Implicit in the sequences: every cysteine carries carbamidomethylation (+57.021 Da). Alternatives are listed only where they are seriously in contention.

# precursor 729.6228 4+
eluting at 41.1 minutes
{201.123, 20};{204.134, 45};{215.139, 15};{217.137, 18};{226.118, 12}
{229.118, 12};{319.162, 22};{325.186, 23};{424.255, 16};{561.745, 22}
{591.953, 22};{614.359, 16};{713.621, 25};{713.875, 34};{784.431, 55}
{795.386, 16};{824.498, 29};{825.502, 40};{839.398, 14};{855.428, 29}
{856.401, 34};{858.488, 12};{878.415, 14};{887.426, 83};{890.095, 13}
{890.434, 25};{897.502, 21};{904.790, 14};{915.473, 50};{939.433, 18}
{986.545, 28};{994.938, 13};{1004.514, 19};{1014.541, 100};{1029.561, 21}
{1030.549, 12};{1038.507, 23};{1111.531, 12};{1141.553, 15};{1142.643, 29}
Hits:
* RNLITADMVKPGAVVIDVGM(+15.99)NRDDN(+0.98)GK (90%)
Modified residues: oxidation on M20 and deamidation on N25 | Mass error: -0.7 ppm | Share of listed intensity explained: 66% | Bond coverage: 7 of 26 | Protein: Bifunctional protein FolD (folD, Q0KBW5) | Order not fixed by the main ion series: R1-D7, P11-D17, V18-D24, G26-K27
Peaks accounted for: 204.134: y2, 319.162: y3, 561.745: y10^2+, 887.426: y17^2+, 591.953: y17^3+, 784.431: b7, 915.473: b8, 1014.541: b9, 1142.643: b10, 897.502: b17^2+, 904.790: b25^3+, 855.428: y17-CH4SO^2+, 878.415: y17-H2O^2+, 986.545: a9, 713.621: precursor-CH4SO^4+, 201.123: ID-CO internal, 215.139: IT internal, 226.118: PGA internal, 229.118: ID internal, 325.186: PGAV internal, 424.255: PGAVV internal, 713.875: precursor-CH4SO^4+ iso1

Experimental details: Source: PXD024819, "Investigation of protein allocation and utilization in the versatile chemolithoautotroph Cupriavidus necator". The material is from Cupriavidus necator H16. Sample details: strain: H16 (DSM 428); genome: GCA_000009285.2; material: whole cells; setting: chemostat steady state; medium: minimal medium, ammonium limitation (fructose carbon source); dilution rate: 0.20 per hour. For digestion, trypsin was used. Fragment spectra were generated by HCD and measured on Q Exactive HF.